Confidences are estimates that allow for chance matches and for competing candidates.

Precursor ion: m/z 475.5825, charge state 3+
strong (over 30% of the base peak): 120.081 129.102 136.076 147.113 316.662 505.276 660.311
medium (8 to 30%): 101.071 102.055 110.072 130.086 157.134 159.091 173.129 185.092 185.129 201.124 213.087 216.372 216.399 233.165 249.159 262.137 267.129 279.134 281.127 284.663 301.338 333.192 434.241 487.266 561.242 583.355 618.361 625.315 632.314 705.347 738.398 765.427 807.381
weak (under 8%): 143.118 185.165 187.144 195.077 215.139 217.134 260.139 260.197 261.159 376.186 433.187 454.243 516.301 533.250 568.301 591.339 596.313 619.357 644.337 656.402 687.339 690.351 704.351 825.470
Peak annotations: {"147.113": "y(1) +K", "333.192": "y(2) +W", "434.241": "y(3) +T", "505.276": "y(4) +A", "618.361": "y(5) +L", "765.427": "y(6) +F", "433.187": "b(3) +M[+15.9949]ER", "561.242": "b(4) +Q", "281.127": "b(4)++", "660.311": "b(5) +V", "807.381": "b(6) +F", "129.102": "y(1)-H2O", "130.086": "y(1)-NH3", "487.266": "y(4)-H2O", "213.087": "b(2)-CH4SO", "596.313": "b(5)-CH4SO", "533.250": "a(4)", "632.314": "a(5)", "157.134": "internal LA-CO", "185.129": "internal LA", "233.165": "internal FL-CO", "261.159": "internal FL", "101.071": "Q immonium", "102.055": "E immonium", "120.081": "F immonium", "159.091": "W immonium"}
Best candidate: M[+15.9949]ERQVFLATWK
Reliability: 0.99
Also possible: nothing close
Modifications: oxidation on M1
Theoretical neutral mass: 1423.7282 Da
Mass error: -1.8 ppm
Explained intensity: 56%
Bonds covered: 8 of 10
Source protein: AP-2 complex subunit beta (Ap2b1, Q9DBG3)
Order not fixed by the main ion series: M1-R3

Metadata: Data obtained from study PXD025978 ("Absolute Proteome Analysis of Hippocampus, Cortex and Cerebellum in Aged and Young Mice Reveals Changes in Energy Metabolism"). The analysed material came from Mus musculus. Experimental condition: strain: C57BL/10J; extract: SDS lysate, MED FASP LysC and trypsin digest. The digesting enzyme was trypsin. Precursors were fragmented using HCD; instrument: Q Exactive HF.